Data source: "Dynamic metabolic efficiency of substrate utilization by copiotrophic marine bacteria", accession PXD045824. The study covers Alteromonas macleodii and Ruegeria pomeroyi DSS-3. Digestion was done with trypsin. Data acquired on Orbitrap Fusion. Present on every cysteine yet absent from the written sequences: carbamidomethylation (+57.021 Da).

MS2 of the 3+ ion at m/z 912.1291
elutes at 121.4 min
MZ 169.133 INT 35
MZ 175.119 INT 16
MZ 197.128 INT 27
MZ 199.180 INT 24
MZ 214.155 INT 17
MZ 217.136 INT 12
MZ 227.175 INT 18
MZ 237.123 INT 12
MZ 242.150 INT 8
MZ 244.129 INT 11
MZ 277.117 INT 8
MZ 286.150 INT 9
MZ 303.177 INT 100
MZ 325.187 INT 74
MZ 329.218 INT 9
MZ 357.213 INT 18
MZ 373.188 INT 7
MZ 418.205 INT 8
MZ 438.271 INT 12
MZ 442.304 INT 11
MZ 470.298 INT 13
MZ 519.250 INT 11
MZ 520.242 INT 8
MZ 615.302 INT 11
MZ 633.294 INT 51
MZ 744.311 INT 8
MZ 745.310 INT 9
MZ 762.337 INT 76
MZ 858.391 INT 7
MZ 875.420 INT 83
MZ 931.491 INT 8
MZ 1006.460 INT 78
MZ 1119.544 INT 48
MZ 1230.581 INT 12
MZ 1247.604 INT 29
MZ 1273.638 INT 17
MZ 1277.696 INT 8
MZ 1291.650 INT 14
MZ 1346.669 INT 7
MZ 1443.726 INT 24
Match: ILSGVFEGQTTGTPVQLMIENTDQR - almost certain, 99%
Mass error: +0.4 ppm; Share of listed intensity explained: 94%; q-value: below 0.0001; Taxon: Ruegeria pomeroyi; Stretches of unproven order: S3-V5, F6-Q9, T10-T13
Assignments: {"169.13": "int(PV-CO)", "175.12": "y1", "197.13": "int(PV)", "199.18": "a2", "214.16": "int(QL-CO)", "227.18": "b2", "242.15": "int(QL)", "244.13": "int(SGV)", "277.12": "int(FE)", "286.15": "y2-NH3", "303.18": "y2", "325.19": "int(PVQ)", "357.21": "int(LSGV)", "373.19": "int(QLM)", "418.21": "y3", "438.27": "int(PVQL)", "442.30": "a5", "470.30": "b5", "519.25": "y4", "615.30": "y10-H2O²⁺", "633.29": "y5", "745.31": "y6-NH3", "762.34": "y6", "858.39": "y7-NH3", "875.42": "y7", "931.49": "b9", "1006.46": "y8", "1119.54": "y9", "1230.58": "y10-NH3", "1247.60": "y10", "1273.64": "b13-H2O", "1291.65": "b13", "1346.67": "y11", "1443.73": "y12"}